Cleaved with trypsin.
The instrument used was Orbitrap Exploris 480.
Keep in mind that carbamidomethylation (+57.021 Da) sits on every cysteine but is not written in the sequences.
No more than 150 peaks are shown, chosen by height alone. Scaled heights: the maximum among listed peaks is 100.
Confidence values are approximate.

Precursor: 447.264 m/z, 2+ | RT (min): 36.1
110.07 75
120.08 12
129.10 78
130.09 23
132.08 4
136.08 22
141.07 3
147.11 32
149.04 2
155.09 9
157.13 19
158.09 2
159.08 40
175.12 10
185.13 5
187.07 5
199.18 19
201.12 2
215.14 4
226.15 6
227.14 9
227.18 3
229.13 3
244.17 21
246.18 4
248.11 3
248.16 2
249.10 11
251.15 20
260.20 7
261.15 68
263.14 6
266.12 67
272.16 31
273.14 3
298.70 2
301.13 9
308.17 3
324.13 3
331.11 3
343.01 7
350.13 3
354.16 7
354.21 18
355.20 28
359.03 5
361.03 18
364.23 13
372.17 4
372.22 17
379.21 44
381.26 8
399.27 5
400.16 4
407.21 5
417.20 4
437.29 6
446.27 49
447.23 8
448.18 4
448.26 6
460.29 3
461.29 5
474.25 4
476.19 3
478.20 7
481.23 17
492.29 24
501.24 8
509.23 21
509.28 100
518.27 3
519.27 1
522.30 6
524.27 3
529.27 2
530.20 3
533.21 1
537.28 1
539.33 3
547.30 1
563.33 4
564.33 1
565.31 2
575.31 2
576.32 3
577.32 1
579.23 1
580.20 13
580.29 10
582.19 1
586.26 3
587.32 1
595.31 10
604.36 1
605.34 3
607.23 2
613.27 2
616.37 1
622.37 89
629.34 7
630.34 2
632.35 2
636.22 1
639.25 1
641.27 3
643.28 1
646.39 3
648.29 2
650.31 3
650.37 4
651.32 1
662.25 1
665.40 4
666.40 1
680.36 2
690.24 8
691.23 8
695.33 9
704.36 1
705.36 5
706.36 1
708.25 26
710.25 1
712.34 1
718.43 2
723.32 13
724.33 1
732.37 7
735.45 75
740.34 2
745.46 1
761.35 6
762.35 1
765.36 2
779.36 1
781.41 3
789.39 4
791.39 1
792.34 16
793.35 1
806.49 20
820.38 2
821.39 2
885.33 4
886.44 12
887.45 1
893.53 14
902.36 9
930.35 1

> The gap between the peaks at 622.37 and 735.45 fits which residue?
Subtraction gives 113.08, which matches the residue mass of leucine or isoleucine (L/I) (113.08).

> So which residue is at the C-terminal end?
Lysine, written K.

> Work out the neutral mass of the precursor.
Computed: 892.513 Da. Method: (m/z − 1.00728) × 2.

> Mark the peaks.
- y1 +K, 147.11
- y2 +P, 244.17
- y3 +Q, 372.22
- y4 +H, 509.28
- y5 +I, 622.37
- y6 +L, 735.45
- y7 +A, 806.49
- b2 +SA, 159.08
- b3 +L, 272.16
- b5 +IH, 522.30
- y1-H2O, 129.10
- y1-NH3, 130.09
- y2-H2O, 226.15
- y2-NH3, 227.14
- y3-H2O, 354.21
- y3-NH3, 355.20
- y5-NH3, 605.34
- y6-NH3, 718.43
- b2-H2O, 141.07
- b6-H2O, 632.35
- LIH internal, 364.23
- IHQ internal, 379.21
- LIHQ internal, 492.29
- immonium H, 110.07

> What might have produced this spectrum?
- SALIHQPK (prob. 0.99)